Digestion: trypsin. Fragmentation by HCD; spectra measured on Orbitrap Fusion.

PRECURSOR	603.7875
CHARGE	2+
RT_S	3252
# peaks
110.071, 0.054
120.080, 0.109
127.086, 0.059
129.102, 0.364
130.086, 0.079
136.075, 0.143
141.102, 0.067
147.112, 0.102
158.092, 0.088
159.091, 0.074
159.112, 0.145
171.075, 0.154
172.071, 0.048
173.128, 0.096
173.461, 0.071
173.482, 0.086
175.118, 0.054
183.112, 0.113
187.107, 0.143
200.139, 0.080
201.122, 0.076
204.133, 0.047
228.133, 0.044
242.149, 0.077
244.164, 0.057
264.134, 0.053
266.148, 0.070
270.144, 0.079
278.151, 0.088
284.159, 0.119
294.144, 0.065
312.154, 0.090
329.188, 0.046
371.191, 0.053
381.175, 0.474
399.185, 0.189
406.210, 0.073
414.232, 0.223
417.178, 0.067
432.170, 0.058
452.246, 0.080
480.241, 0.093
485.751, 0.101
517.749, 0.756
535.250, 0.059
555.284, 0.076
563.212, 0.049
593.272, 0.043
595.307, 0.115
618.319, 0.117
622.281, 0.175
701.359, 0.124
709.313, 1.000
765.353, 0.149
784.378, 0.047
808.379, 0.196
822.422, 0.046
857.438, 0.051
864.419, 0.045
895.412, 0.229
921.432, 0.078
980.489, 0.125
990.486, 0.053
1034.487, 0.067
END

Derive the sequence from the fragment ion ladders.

The precursor m/z of 603.7875 at charge 2+ translates to a neutral mass of 1205.560 Da.

y fragments, read from the C-terminus, starting with one water and one proton (19.018):
y1 147.112: +128.094 = K
y2 278.151: +131.039 = M
y3 406.210: +128.059 = Q
y4 535.250: +129.040 = E
y5 622.281: +87.031 = S
y6 709.313: +87.032 = S
y7 808.379: +99.066 = V
y8 895.412: +87.033 = S
Mass difference, last y ion to MH+: 311.16 = a gap (residues unknown)

b ions: N-terminus first, starting mass one proton (1.007):
b ion 312.154: +311.147 = a gap (residues unknown)
b ion 399.185: +87.031 = S

Combined: (311.147 Da)SVSSEQMK. These steps give only the mass of each gap.

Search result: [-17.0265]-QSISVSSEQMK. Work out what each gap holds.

[-17.0265]-QSI accounts for the 311.147 gap (calc. 311.148).
Its calculated mass is 1205.560 Da, and the precursor gives 1205.560.

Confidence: 99%
Matched peaks: 147.112 = y1; 278.151 = y2; 406.210 = y3; 535.250 = y4; 622.281 = y5; 709.313 = y6; 808.379 = y7; 895.412 = y8; 312.154 = b3; 399.185 = b4; 129.102 = y1-H2O; 130.086 = y1-NH3; 990.486 = y9-H2O; 294.144 = b3-H2O; 381.175 = b4-H2O; 480.241 = b5-H2O; 171.075 = a2; 284.159 = a3; 371.191 = a4; 159.112 = SV-CO internal; 173.128 = SI-CO internal; 183.112 = SI-H2O internal; 187.107 = SV internal; 201.122 = SI internal; 432.170 = SSEQ internal